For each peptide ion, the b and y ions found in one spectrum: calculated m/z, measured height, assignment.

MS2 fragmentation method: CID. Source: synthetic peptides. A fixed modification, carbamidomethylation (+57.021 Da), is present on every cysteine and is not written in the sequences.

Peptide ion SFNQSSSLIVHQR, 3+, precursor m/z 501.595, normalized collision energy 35
> 235.108;7 <b2>
> 440.236;2 <y3>
> 470.272;5 <y8++>
> 477.209;2 <b4>
> 513.788;13 <y9++>
> 539.305;2 <y4>
> 577.817;11 <y10++>
> 634.839;100 <y11++>
> 652.389;1 <y5>

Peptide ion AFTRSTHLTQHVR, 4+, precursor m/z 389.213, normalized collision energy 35
> 175.119;3 <y1>
> 206.127;3 <y3++>
> 219.113;5 <b2>
> 274.187;8 <y2>
> 297.503;7 <y7+++>
> 320.680;5 <y5++>
> 377.222;15 <y6++>
> 381.868;2 <b10+++>
> 401.204;3 <b7++>
> 411.246;6 <y3>
> 412.230;5 <y10+++>
> 427.555;3 <b11+++>
> 445.751;100 <y7++>
> 457.746;1 <b8++>
> 494.936;47 <y12+++>
> 508.270;1 <b9++>
> 539.305;4 <y4>
> 563.294;3 <b5>
> 572.299;3 <b10++>
> 640.353;6 <y5>
> 664.341;2 <b6>
> 753.437;1 <y6>

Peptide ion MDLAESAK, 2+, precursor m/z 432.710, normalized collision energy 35
> 147.113;4 <y1>
> 217.616;1 <y4++>
> 218.150;1 <y2>
> 247.075;54 <b2>
> 305.182;10 <y3>
> 309.676;2 <y6++>
> 360.159;24 <b3>
> 505.262;46 <y5>
> 560.238;3 <b5>
> 618.346;100 <y6>
> 647.271;1 <b6>
> 718.308;5 <b7>
> 733.373;76 <y7>

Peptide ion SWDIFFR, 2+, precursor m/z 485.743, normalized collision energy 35
> 175.119;2 <y1>
> 274.119;44 <b2>
> 322.187;6 <y2>
> 389.146;24 <b3>
> 442.227;2 <y6++>
> 469.256;27 <y3>
> 502.230;11 <b4>
> 582.340;18 <y4>
> 649.298;4 <b5>
> 697.367;100 <y5>
> 796.366;2 <b6>

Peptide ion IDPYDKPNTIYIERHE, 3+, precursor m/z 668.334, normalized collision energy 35
> 229.118;4 <b2>
> 423.709;9 <y6++>
> 570.263;9 <y4>
> 604.261;9 <b5>
> 636.323;9 <y10++>
> 683.347;9 <y5>
> 700.370;17 <y11++>
> 757.884;13 <y12++>
> 839.415;13 <y13++>
> 846.410;22 <y6>
> 887.942;100 <y14++>
> 945.455;13 <y15++>

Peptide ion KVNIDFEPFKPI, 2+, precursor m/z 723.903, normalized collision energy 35
> 228.171;1 <b2>
> 229.155;24 <y2>
> 342.214;1 <b3>
> 357.250;6 <y3>
> 439.245;2 <y7++>
> 455.298;6 <b4>
> 472.248;2 <b8++>
> 504.318;2 <y4>
> 553.300;4 <y9++>
> 570.325;17 <b5>
> 601.371;32 <y5>
> 610.322;13 <y10++>
> 658.356;19 <b11++>
> 659.856;5 <y11++>
> 717.393;4 <b6>
> 846.436;45 <b7>
> 877.482;20 <y7>
> 943.488;3 <b8>
> 992.509;11 <y8>
> 1090.557;37 <b9>
> 1105.593;3 <y9>
> 1218.652;100 <b10>
> 1219.636;50 <y10>
> 1318.704;7 <y11>

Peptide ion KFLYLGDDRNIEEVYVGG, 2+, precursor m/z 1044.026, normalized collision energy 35
> 552.318;2 <b4>
> 665.402;3 <b5>
> 732.878;3 <b12++>
> 797.399;9 <b13++>
> 837.451;9 <b7>
> 846.933;36 <b14++>
> 928.465;58 <b15++>
> 952.477;4 <b8>
> 977.999;100 <b16++>
> 979.473;4 <y9>
> 1006.510;22 <b17++>
> 1135.574;4 <y10>
> 1250.601;6 <y11>
> 1335.706;4 <b11>
> 1422.650;5 <y13>
> 1464.748;5 <b12>
> 1535.734;2 <y14>
> 1593.791;3 <b13>
> 1692.859;6 <b14>
> 1698.797;2 <y15>

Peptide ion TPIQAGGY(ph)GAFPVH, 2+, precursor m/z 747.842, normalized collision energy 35
> 312.192;18 <b3>
> 352.198;53 <y3>
> 435.681;5 <y7++>
> 440.250;18 <b4>
> 464.192;2 <y8++>
> 492.702;6 <y9++>
> 499.266;32 <y4>
> 511.287;33 <b5>
> 528.221;5 <y10++>
> 568.309;8 <b6>
> 570.303;15 <y5>
> 592.250;12 <y11++>
> 625.330;39 <b7>
> 627.325;34 <y6>
> 648.792;76 <y12++>
> 697.319;28 <y13++>
> 868.360;15 <b8>
> 870.355;11 <y7>
> 925.382;18 <b9>
> 927.376;22 <y8>
> 984.398;100 <y9>
> 996.419;8 <b10>
> 1055.435;71 <y10>
> 1143.487;60 <b11>
> 1183.493;8 <y11>
> 1240.540;1 <b12>
> 1296.577;9 <y12>
> 1339.608;45 <b13>

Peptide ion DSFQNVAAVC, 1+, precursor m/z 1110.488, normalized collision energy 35
> 691.305;12 <b6>
> 762.342;9 <b7>
> 833.379;25 <b8>
> 932.447;100 <b9>

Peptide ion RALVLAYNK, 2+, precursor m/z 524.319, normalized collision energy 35
> 228.146;2 <b2>
> 261.156;22 <y2>
> 277.195;2 <b5++>
> 304.674;1 <y5++>
> 312.713;3 <b6++>
> 341.230;4 <b3>
> 394.245;3 <b7++>
> 410.750;2 <y7++>
> 424.219;21 <y3>
> 440.298;21 <b4>
> 446.269;2 <y8++>
> 451.266;6 <b8++>
> 495.256;18 <y4>
> 553.382;37 <b5>
> 608.340;12 <y5>
> 624.419;88 <b6>
> 707.409;3 <y6>
> 787.482;100 <b7>
> 820.493;3 <y7>
> 891.530;5 <y8>
> 901.525;49 <b8>

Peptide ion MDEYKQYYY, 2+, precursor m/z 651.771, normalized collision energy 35
> 247.075;15 <b2>
> 334.141;3 <b5++>
> 345.145;71 <y2>
> 376.117;20 <b3>
> 398.171;2 <b6++>
> 464.216;3 <y6++>
> 479.702;7 <b7++>
> 508.208;9 <y3>
> 528.737;2 <y7++>
> 539.181;39 <b4>
> 561.234;61 <b8++>
> 586.251;4 <y8++>
> 636.266;11 <y4>
> 667.276;7 <b5>
> 764.361;32 <y5>
> 795.334;14 <b6>
> 927.425;23 <y6>
> 958.398;96 <b7>
> 1056.467;22 <y7>
> 1121.461;100 <b8>
> 1171.494;10 <y8>

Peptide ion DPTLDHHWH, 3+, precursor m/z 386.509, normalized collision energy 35
> 156.077;4 <y1>
> 213.087;35 <b2>
> 240.111;12 <y3++>
> 308.641;66 <y4++>
> 314.135;6 <b3>
> 340.156;3 <b6++>
> 342.156;40 <y2>
> 366.154;23 <y5++>
> 422.696;28 <y6++>
> 427.219;5 <b4>
> 473.220;100 <y7++>
> 479.215;8 <y3>
> 501.725;5 <b8++>
> 521.746;6 <y8++>
> 542.246;11 <b5>
> 616.274;3 <y4>
> 731.301;1 <y5>